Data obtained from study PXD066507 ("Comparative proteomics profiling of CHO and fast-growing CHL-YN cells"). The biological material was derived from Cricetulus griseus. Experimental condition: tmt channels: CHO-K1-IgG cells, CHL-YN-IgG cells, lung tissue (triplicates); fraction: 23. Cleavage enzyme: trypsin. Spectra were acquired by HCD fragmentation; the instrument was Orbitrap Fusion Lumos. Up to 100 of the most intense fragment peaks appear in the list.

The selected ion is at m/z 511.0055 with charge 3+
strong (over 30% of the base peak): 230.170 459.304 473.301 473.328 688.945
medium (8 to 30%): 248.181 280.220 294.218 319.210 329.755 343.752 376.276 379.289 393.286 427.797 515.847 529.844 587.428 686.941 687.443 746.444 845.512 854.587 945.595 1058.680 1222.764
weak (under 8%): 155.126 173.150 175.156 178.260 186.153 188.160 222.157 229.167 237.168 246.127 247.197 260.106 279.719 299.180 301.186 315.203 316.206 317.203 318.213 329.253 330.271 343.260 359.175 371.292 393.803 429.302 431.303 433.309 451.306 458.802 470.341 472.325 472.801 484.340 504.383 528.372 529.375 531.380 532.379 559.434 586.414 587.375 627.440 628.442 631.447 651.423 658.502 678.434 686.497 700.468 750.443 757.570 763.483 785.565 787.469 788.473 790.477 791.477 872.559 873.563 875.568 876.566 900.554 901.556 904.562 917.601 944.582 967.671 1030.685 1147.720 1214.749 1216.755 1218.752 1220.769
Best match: (+229.16)-K(+229.16)VVC(+57.02)IPK(+229.16)
ID confidence: very strong, 99%
Modified residues: a TMT 6/10/11-plex tag on the N-terminus, a TMT 6/10/11-plex tag on K1, carbamidomethylation on C4 and a TMT 6/10/11-plex tag on K7; Chemical formula: C62[13C]12H130N13[15N]3O15S; Share of listed intensity explained: 50%; Bond coverage: 6 of 6; From protein: Aldo-keto reductase family 1 member A1 (AKR1A1, O70473); Position in protein: 256-262; Protein's organism: Cricetulus griseus
Ions assigned: 230.170 (tag ion), 237.168 (y2^2), 260.106 (VC(+57.02) internal), 294.218 (b1^2), 343.752 (b2^2), 359.175 (VVC(+57.02) internal), 376.276 (y1), 393.286 (b3^2), 473.301 (b4^2), 473.328 (y2), 529.844 (b5^2), 559.434 (a1), 586.414 (y3), 587.428 (b1), 658.502 (a2), 686.497 (b2), 746.444 (y4), 757.570 (a3), 785.565 (b3), 845.512 (y5), 917.601 (a4), 944.582 (y6), 945.595 (b4), 1030.685 (a5), 1058.680 (b5)